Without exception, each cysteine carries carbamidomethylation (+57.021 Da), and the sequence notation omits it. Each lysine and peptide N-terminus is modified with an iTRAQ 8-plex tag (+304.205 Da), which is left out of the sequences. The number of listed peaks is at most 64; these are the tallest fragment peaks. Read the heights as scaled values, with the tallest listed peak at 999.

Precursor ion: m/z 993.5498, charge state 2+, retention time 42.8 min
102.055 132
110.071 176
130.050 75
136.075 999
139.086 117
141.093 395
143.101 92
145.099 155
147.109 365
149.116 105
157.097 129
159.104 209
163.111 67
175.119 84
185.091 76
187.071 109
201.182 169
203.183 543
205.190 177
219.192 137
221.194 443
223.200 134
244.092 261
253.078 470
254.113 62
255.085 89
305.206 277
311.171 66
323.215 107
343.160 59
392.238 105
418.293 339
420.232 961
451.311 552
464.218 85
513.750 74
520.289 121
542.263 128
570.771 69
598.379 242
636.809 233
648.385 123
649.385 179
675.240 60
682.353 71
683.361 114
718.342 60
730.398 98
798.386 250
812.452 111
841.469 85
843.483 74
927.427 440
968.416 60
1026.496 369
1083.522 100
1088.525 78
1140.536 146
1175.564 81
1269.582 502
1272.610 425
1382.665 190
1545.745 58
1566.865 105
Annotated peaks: none made
Likeliest peptide: unassigned
Measured neutral mass: 1985.085 Da

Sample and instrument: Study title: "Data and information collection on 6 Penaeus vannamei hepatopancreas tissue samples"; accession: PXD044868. The sample was sourced from Penaeus vannamei. Shrimp (Penaeus vannamei) were injected with dsRNA against interferon regulatory factor (PvIRF) or control EGFP dsRNA, then infected with white spot syndrome virus 12 h later. Hepatopancreas was collected 12 h after infection, pooled into three subgroups per group, and profiled by iTRAQ quantitative proteomics. The sample: material: hepatopancreas; treatment: white spot syndrome virus infection; time: 12 h post infection. Digest: trypsin. Data were collected on Q Exactive HF.